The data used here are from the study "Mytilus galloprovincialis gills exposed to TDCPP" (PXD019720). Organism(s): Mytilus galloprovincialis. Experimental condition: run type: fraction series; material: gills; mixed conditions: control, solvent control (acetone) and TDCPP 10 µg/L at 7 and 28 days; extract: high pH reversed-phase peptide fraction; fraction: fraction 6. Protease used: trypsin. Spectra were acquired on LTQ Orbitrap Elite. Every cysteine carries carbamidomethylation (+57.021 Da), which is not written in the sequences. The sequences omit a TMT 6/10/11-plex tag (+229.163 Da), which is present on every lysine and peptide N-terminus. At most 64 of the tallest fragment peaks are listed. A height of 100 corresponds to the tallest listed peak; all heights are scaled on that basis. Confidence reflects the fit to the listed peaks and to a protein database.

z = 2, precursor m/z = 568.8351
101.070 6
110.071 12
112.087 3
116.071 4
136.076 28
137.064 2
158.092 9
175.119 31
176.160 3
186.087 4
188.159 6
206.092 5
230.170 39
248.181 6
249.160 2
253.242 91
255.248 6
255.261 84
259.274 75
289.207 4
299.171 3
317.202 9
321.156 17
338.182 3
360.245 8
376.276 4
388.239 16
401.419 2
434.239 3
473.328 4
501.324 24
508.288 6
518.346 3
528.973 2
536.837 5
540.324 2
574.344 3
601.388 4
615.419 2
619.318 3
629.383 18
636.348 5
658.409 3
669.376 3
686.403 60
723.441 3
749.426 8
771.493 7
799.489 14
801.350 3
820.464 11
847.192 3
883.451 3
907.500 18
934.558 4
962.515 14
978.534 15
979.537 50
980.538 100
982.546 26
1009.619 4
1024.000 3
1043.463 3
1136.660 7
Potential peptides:
  SALQGLYR [99%]
Error: +0.4 ppm | Source protein: Complex III subunit 9 (MGAL_10B019433, A0A8B6E2D1) | Residues: 2-9 | Organism: Mytilus galloprovincialis | Precursor neutral mass: 1135.656 Da | Residues whose order the peaks leave open: none
Peak assignments: {"imm(Q)": 101.070, "imm(R-NH3)": 112.087, "imm(Y)": 136.076, "y1-NH3": 158.092, "y1": 175.119, "intact tag": 230.170, "a1": 289.207, "LQG internal": 299.171, "b1": 317.202, "y2-NH3": 321.156, "y2": 338.182, "a2": 360.245, "b2": 388.239, "y3-NH3": 434.239, "a3": 473.328, "b3": 501.324, "y4": 508.288, "a4": 601.388, "y5-NH3": 619.318, "b4": 629.383, "y5": 636.348, "a5": 658.409, "b5-NH3": 669.376, "b5": 686.403, "y6": 749.426, "a6": 771.493, "b6": 799.489, "y7": 820.464, "parent": 1136.660}